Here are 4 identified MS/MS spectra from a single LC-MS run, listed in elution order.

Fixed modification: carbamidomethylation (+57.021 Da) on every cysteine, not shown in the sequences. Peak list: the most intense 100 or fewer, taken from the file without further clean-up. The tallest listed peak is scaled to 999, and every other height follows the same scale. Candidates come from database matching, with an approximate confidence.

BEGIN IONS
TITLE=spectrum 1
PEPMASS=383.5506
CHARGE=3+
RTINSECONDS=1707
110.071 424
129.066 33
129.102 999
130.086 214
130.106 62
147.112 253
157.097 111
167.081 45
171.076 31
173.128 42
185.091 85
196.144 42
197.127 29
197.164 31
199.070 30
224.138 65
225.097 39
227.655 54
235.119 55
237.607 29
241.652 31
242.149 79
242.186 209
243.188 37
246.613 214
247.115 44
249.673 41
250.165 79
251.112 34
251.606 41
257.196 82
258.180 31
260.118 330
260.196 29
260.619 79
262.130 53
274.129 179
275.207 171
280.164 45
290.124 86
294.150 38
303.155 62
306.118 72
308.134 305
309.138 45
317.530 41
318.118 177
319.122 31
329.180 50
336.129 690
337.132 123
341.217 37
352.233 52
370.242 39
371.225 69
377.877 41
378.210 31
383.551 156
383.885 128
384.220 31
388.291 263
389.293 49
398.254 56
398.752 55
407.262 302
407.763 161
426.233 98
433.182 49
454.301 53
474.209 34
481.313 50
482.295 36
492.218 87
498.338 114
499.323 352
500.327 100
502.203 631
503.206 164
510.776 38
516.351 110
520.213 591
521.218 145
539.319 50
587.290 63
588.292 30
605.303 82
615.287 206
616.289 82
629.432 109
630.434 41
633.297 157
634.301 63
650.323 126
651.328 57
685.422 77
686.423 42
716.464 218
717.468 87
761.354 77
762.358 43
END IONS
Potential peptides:
- [Gln->pyro-Glu]-QSHPSLQLKK: 99%
Monoisotopic mass: 1147.6350 Da | Share of listed intensity explained: 80% | Protein match: Interleukin-37 (IL37, Q9NZH6)
Fragment ions: 147.112 y1 | 275.207 y2 | 388.291 y3 | 516.351 y4 | 629.432 y5 | 716.464 y6 | 407.262 y7²⁺ | 317.530 y8³⁺ | 199.070 b2 | 336.129 b3 | 433.182 b4 | 520.213 b5 | 633.297 b6 | 761.354 b7 | 129.102 y1-H2O | 130.086 y1-NH3 | 257.196 y2-H2O | 258.180 y2-NH3 | 498.338 y4-H2O | 499.323 y4-NH3 | 250.165 y4-NH3²⁺ | 398.254 y7-H2O²⁺ | 318.118 b3-H2O | 502.203 b5-H2O | 251.606 b5-H2O²⁺ | 615.287 b6-H2O | 171.076 a2 | 308.134 a3 | 492.218 a5 | 605.303 a6 | 377.877 p-NH3³⁺ | 383.551 p³⁺ | 157.097 internal PS-CO | 167.081 internal PS-H2O | 185.091 internal PS | 225.097 internal SH | 235.119 internal HP | 242.149 internal LQ | 242.186 internal LK | 329.180 internal SLQ | 370.242 internal QLK | 426.233 internal PSLQ | 539.319 internal PSLQL | 110.071 immonium H | 130.106 y1-H2O 13C | 243.188 internal LK 13C | 309.138 a3 13C | 319.122 b3-H2O 13C | 337.132 b3 13C | 378.210 p-NH3³⁺ 13C | 383.885 p³⁺ 13C | 384.220 p³⁺ 13C2 | 389.293 y3 13C | 398.752 y7-H2O²⁺ 13C | 407.763 y7²⁺ 13C | 500.327 y4-NH3 13C | 503.206 b5-H2O 13C | 521.218 b5 13C | 616.289 b6-H2O 13C | 630.434 y5 13C | 634.301 b6 13C | 717.468 y6 13C | 762.358 b7 13C

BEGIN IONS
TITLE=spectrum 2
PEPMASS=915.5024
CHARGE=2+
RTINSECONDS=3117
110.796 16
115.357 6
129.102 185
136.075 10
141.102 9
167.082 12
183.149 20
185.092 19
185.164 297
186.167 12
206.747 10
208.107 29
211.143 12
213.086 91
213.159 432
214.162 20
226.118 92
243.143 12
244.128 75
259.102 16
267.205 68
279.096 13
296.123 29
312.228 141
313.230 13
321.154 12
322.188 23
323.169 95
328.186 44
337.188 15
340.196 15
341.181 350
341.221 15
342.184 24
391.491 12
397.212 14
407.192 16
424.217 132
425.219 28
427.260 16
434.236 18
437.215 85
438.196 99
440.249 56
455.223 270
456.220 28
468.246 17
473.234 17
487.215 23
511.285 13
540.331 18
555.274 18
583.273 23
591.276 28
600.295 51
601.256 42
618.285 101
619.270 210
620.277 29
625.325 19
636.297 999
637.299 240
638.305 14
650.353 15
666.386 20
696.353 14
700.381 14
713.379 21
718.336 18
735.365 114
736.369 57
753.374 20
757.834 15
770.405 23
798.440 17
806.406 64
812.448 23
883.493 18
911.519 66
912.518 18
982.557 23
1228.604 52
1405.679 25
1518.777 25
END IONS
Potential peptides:
- VLVLDSGNLIAVPDKNY: 99%
Monoisotopic mass: 1828.9935 Da | Share of listed intensity explained: 75% | Protein match: Interleukin-37 (IL37, Q9NZH6)
Fragment ions: 296.123 y2 | 424.217 y3 | 636.297 y5 | 735.365 y6 | 806.406 y7 | 1405.679 y13 | 1518.777 y14 | 213.159 b2 | 312.228 b3 | 540.331 b5 | 798.440 b8 | 911.519 b9 | 279.096 y2-NH3 | 407.192 y3-NH3 | 618.285 y5-H2O | 619.270 y5-NH3 | 718.336 y6-NH3 | 666.386 b7-H2O | 185.164 a2 | 185.092 internal PD-CO | 213.086 internal PD | 243.143 internal KN | 244.128 internal DK | 259.102 internal SGN | 328.186 internal VLD | 341.181 internal PDK | 440.249 internal VPDK | 455.223 internal PDKN | 136.075 immonium Y | 186.167 a2 13C | 214.162 b2 13C | 313.230 b3 13C | 342.184 internal PDK 13C | 425.219 y3 13C | 620.277 y5-NH3 13C | 637.299 y5 13C | 638.305 y5 13C2 | 736.369 y6 13C | 912.518 b9 13C

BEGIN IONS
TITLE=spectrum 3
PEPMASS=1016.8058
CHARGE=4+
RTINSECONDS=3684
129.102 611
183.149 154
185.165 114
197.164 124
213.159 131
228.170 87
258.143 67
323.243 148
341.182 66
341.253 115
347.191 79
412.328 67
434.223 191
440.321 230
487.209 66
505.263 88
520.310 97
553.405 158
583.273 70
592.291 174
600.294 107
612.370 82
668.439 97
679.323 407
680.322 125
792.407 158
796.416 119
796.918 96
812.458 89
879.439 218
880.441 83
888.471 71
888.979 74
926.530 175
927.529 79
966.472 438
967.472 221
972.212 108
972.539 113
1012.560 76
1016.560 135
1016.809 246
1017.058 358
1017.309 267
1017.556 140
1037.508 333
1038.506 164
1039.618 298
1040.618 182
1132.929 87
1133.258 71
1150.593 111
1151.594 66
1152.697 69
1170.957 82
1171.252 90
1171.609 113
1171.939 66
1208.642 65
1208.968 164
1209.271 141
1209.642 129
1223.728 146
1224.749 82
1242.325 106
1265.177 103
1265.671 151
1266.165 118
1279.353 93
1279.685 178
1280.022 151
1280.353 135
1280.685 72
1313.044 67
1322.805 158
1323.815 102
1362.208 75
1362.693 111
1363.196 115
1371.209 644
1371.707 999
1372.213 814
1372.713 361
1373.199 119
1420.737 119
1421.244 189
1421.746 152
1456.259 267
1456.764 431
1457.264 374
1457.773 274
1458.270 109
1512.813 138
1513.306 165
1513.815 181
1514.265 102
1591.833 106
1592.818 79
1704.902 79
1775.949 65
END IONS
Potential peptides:
- KVLVLDSGNLIAVPDKNYIRPEIFFALASSLSSASAEK at M+1: 90%
Monoisotopic mass: 4062.2041 Da | Share of listed intensity explained: 82% | Protein match: Interleukin-37 (IL37, Q9NZH6)
Fragment ions: 347.191 y3 | 434.223 y4 | 505.263 y5 | 592.291 y6 | 679.323 y7 | 792.407 y8 | 879.439 y9 | 966.472 y10 | 1037.508 y11 | 1150.593 y12 | 1265.177 y23²⁺ | 1371.209 y25²⁺ | 1420.737 y26²⁺ | 1456.259 y27²⁺ | 1512.813 y28²⁺ | 1208.642 y34³⁺ | 1279.353 y36³⁺ | 228.170 b2 | 341.253 b3 | 440.321 b4 | 553.405 b5 | 668.439 b6 | 926.530 b9 | 1039.618 b10 | 520.310 b10²⁺ | 1152.697 b11 | 1223.728 b12 | 612.370 b12²⁺ | 1322.805 b13 | 812.458 b22³⁺ | 129.102 y1-H2O | 258.143 y2-H2O | 1362.208 y25-H2O²⁺ | 1362.693 y25-NH3²⁺ | 323.243 b3-H2O | 412.328 a4 | 1016.560 p⁴⁺ | 185.165 internal VL-CO | 213.159 internal VL | 341.182 internal PDK | 680.322 y7 13C | 880.441 y9 13C | 927.529 b9 13C | 967.472 y10 13C | 1016.809 p⁴⁺ 13C | 1017.058 p⁴⁺ 13C2 | 1017.309 p⁴⁺ 13C3 | 1038.506 y11 13C | 1040.618 b10 13C | 1151.594 y12 13C | 1208.968 y34³⁺ 13C | 1265.671 y23²⁺ 13C | 1266.165 y23²⁺ 13C2 | 1279.685 y36³⁺ 13C | 1280.022 y36³⁺ 13C2 | 1280.353 y36³⁺ 13C3 | 1323.815 b13 13C | 1363.196 y25-NH3²⁺ 13C | 1371.707 y25²⁺ 13C | 1372.213 y25²⁺ 13C2 | 1372.713 y25²⁺ 13C3 | 1421.244 y26²⁺ 13C | 1421.746 y26²⁺ 13C2 | 1456.764 y27²⁺ 13C | 1457.264 y27²⁺ 13C2 | 1457.773 y27²⁺ 13C3 | 1513.306 y28²⁺ 13C | 1513.815 y28²⁺ 13C2

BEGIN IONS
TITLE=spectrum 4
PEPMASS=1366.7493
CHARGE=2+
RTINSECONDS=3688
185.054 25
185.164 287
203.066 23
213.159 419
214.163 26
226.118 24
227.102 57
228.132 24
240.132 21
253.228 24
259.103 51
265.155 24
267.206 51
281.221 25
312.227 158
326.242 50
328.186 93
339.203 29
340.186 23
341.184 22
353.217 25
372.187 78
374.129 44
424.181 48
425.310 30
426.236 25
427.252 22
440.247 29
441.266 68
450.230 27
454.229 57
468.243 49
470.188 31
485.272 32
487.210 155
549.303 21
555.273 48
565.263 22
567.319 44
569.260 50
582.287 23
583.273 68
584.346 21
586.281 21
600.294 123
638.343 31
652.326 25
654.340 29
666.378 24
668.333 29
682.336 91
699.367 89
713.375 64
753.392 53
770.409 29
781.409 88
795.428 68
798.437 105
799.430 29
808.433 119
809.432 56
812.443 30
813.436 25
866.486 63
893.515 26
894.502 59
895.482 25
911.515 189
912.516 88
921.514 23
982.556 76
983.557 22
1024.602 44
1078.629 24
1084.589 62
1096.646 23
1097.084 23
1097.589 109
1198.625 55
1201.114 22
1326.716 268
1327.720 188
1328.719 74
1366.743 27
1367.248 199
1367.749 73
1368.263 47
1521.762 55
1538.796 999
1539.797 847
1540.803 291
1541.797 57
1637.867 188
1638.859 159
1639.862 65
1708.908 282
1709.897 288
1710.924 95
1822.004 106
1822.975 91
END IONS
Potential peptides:
- VLVLDSGNLIAVPDKNYIRPEIFF: 99%
Monoisotopic mass: 2731.4949 Da | Share of listed intensity explained: 69% | Protein match: Interleukin-37 (IL37, Q9NZH6)
Fragment ions: 426.236 y3 | 555.273 y4 | 652.326 y5 | 808.433 y6 | 921.514 y7 | 1084.589 y8 | 1198.625 y9 | 1326.716 y10 | 1538.796 y12 | 1637.867 y13 | 1708.908 y14 | 1822.004 y15 | 1097.084 y19²⁺ | 213.159 b2 | 312.227 b3 | 425.310 b4 | 798.437 b8 | 911.515 b9 | 1024.602 b10 | 1521.762 y12-NH3 | 666.378 b7-H2O | 781.409 b8-NH3 | 893.515 b9-H2O | 894.502 b9-NH3 | 185.164 a2 | 1366.743 p²⁺ | 185.054 internal DS-H2O | 203.066 internal DS | 227.102 internal PE | 228.132 internal NL | 259.103 internal SGN | 326.242 internal LVL | 328.186 internal VLD | 340.186 internal PEI | 372.187 internal SGNL | 374.129 internal DSGN | 440.247 internal VPDK | 441.266 internal LVLD | 214.163 b2 13C | 809.432 y6 13C | 912.516 b9 13C | 1327.720 y10 13C | 1328.719 y10 13C2 | 1539.797 y12 13C | 1540.803 y12 13C2 | 1541.797 y12 13C3 | 1638.859 y13 13C | 1639.862 y13 13C2

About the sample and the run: The biological source of the sample is Homo sapiens. MS2 fragmentation method: HCD.